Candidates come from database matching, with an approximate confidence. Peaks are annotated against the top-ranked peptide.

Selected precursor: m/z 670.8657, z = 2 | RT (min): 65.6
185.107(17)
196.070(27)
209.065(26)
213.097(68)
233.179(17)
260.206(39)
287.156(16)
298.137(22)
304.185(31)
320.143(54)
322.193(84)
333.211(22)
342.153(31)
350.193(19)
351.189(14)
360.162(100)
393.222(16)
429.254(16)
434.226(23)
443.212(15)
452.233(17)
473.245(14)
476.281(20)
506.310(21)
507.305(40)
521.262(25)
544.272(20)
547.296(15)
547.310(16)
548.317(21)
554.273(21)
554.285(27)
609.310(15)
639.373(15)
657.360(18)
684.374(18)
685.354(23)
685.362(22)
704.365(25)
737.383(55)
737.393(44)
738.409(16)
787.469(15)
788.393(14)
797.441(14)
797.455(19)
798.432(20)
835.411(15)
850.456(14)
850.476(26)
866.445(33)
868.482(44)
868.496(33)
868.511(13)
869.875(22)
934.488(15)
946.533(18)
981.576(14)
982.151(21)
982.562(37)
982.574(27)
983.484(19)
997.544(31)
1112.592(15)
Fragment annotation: 547.310 y5, 684.374 y6, 797.455 y7, 868.482 y8, 981.576 y9, 360.162 b3, 473.245 b4, 544.272 b5, 657.360 b6, 850.476 y8-H2O
Proposed peptide: DPFIAIHAESKL, probability 0.90
PTMs: none
Elemental formula: C62H97N15O18
Monoisotopic mass: 1339.7136 Da
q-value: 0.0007
Measured neutral mass: 1339.717 Da
Order not fixed by the main ion series: D1-F3, A8-L12

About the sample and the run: rAAV preparations enriched with Urtica dioica lectin at protein level, optionally Asp-N digested and glycopeptides re-enriched with UDA; LC-MS/MS on timsTOF fleX for glycopeptide identification. Recorded for this sample: organism: adeno-associated virus (recombinant vector); strain: AAV serotype 5; material: purified recombinant AAV vector preparation. For digestion, Asp-N was used. The experiment used timsTOF fleX MALDI-2 as its mass spectrometer.